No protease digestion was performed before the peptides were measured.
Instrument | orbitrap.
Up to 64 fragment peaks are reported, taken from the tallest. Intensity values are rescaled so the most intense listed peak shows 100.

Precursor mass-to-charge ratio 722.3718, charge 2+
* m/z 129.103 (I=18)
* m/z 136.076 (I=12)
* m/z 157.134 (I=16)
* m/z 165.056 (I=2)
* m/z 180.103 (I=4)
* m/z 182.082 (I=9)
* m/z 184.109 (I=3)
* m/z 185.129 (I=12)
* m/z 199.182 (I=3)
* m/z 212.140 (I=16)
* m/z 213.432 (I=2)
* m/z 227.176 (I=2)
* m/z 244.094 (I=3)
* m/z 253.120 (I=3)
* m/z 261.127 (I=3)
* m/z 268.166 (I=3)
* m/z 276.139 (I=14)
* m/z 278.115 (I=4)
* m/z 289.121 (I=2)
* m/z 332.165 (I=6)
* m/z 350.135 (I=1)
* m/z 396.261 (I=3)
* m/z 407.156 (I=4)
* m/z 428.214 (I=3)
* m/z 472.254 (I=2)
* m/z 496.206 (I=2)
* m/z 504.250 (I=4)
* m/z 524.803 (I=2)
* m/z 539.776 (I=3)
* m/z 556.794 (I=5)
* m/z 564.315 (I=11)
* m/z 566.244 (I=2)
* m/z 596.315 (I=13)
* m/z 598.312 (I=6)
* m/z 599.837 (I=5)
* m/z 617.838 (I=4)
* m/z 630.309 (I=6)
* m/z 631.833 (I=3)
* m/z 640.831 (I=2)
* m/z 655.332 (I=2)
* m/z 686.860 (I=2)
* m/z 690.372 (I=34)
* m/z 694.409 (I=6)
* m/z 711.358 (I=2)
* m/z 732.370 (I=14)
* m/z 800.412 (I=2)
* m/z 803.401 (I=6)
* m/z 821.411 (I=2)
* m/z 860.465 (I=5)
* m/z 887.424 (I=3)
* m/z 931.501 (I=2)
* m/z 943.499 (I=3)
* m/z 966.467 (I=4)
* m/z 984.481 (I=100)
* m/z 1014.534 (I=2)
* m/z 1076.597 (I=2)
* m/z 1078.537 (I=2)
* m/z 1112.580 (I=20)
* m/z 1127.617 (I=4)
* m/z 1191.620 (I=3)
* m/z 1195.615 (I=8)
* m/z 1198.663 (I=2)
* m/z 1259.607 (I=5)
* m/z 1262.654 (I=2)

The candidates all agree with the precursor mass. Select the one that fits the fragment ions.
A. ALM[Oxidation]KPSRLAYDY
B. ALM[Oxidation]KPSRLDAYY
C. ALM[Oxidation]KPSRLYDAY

ALM[Oxidation]KPSRLYDAY (C). The number of matched b and y ions is 12 for A, 12 for B and 16 for C.

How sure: 0.99
Fragment matches:
* 136.076 = immonium Y
* 157.134 = a(2)
* 182.082 = y(1)
* 185.129 = b(2)
* 253.120 = y(2)
* 261.127 = LM[Oxidation] internal
* 268.166 = b(3)-CH4SO
* 276.139 = M[Oxidation]K internal
* 332.165 = b(3)
* 350.135 = y(3)-H2O
* 396.261 = b(4)-CH4SO
* 556.794 = y(9)^2
* 596.315 = b(10)^2
* 598.312 = y(10)-CH4SO^2
* 630.309 = y(10)^2
* 631.833 = b(11)^2
* 686.860 = y(11)^2
* 690.372 = parent-CH4SO^2
* 732.370 = PSRLYD internal
* 887.424 = y(7)
* 966.467 = y(8)-H2O
* 984.481 = y(8)
* 1076.597 = b(9)
* 1112.580 = y(9)
* 1127.617 = b(10)-CH4SO
* 1191.620 = b(10)
* 1195.615 = y(10)-CH4SO
* 1198.663 = b(11)-CH4SO
* 1259.607 = y(10)
* 1262.654 = b(11)